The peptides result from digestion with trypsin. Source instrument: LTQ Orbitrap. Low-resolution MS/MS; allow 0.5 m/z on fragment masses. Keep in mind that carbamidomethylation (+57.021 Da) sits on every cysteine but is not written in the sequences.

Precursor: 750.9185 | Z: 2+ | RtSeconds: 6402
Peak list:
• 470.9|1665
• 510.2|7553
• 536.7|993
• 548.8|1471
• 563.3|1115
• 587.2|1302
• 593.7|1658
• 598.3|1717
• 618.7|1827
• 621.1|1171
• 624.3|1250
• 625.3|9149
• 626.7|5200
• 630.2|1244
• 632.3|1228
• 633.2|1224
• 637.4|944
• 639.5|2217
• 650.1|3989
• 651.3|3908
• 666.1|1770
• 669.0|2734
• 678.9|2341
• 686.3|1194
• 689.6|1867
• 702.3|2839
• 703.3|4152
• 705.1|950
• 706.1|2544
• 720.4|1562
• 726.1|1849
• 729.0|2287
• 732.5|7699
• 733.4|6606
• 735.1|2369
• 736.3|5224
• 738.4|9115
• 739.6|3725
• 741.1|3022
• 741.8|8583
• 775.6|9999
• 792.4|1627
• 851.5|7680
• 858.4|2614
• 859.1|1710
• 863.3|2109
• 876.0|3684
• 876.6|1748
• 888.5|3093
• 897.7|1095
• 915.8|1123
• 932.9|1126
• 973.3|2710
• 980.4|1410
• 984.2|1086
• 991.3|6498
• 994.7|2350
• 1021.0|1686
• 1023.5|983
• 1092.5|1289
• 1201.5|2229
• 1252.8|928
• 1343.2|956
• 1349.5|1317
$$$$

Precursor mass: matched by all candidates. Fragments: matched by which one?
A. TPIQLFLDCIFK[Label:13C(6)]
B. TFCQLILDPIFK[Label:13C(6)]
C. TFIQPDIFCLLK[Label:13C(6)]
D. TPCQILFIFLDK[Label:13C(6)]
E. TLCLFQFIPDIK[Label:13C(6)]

Answer: B
Per candidate, the matched b and y ions number 1 for A, 11 for B, 5 for C, 1 for D and 2 for E.

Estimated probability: 0.99
Matched peaks: y4 (510.2), y5 (625.3), y6 (738.4), y7 (851.5), y9 (1092.5), y10++ (626.7), b5 (650.1), b8 (991.3), b10 (1201.5), y6-H2O (720.4), b7-H2O (858.4), b8-H2O (973.3), prec-H2O++ (741.8)